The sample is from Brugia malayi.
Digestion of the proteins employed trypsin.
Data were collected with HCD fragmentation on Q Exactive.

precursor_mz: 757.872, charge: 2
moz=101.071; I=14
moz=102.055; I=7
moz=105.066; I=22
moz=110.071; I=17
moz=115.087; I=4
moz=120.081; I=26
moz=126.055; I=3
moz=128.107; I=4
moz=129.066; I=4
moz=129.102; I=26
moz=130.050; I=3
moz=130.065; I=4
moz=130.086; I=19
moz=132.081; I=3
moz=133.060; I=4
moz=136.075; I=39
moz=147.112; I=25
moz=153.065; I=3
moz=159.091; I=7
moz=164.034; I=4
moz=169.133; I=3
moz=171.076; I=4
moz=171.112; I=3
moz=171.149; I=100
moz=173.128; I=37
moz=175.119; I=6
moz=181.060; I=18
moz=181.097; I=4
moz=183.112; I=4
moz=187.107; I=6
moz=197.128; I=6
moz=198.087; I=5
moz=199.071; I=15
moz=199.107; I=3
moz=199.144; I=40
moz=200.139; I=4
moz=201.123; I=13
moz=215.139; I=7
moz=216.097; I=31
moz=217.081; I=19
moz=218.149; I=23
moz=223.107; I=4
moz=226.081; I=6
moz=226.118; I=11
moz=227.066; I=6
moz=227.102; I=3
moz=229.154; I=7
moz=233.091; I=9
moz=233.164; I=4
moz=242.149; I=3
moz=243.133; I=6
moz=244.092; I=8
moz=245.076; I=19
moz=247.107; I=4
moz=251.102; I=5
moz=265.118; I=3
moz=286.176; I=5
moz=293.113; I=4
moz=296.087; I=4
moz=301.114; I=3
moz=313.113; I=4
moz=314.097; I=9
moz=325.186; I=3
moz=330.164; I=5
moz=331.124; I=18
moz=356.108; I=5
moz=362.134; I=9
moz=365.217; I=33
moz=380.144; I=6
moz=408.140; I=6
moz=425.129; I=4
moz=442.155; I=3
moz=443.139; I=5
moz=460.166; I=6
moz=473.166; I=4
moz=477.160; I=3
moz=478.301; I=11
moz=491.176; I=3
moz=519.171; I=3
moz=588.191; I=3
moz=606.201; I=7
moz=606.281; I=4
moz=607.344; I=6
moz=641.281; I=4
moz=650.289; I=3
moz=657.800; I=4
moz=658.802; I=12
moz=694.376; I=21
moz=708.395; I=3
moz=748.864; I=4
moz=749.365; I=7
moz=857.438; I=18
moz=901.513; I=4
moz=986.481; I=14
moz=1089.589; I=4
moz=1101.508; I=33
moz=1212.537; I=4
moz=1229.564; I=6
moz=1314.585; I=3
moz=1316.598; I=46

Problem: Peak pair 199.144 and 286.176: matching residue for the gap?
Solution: That is a gap of 87.032, so it matches serine (S) (residue mass 87.032).

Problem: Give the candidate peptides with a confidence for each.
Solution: VVSQDEYSEIFAK, probability 0.99

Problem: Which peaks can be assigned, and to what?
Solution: 101.071: Imm-Q | 102.055: Imm-E | 120.081: Imm-F | 129.102: y1-H2O | 130.086: y1-NH3 | 136.075: Imm-Y | 147.112: y1 | 171.149: a2 | 187.107: internal VS | 198.087: internal SQ-H2O | 199.071: internal SE-H2O | 199.144: b2 | 200.139: y2-H2O | 201.123: y2-NH3 | 215.139: internal EI-CO | 216.097: internal SQ | 217.081: internal SE | 218.149: y2 | 223.107: internal YS-CO | 227.066: internal DE-H2O | 233.091: internal YS-H2O | 243.133: internal EI | 244.092: internal QD | 245.076: internal DE | 251.102: internal YS | 265.118: internal EY-CO | 286.176: b3 | 293.113: internal EY | 313.113: internal SQD-H2O | 330.164: internal SEI | 331.124: internal SQD | 362.134: internal EYS-H2O | 365.217: y3 | 380.144: internal EYS | 408.140: internal DEY | 460.166: internal SQDE | 478.301: y4 | 606.281: y10-H2O 2+ | 607.344: y5 | 641.281: b6-NH3 | 650.289: y11-NH3 2+ | 658.802: y11 2+ | 694.376: y6 | 748.864: p-H2O 2+ | 749.365: p-H2O 2+ 13C | 857.438: y7 | 986.481: y8 | 1101.508: y9 | 1212.537: y10-NH3 | 1229.564: y10 | 1316.598: y11

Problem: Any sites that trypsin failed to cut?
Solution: None were missed.

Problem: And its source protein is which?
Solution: Bm3562 (bma-prp-39, A0A0H5SKL7), residues 240 to 252.

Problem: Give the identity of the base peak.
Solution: That peak, m/z 171.149, is a2: the first 2 residues (VV), charge 1+, minus CO.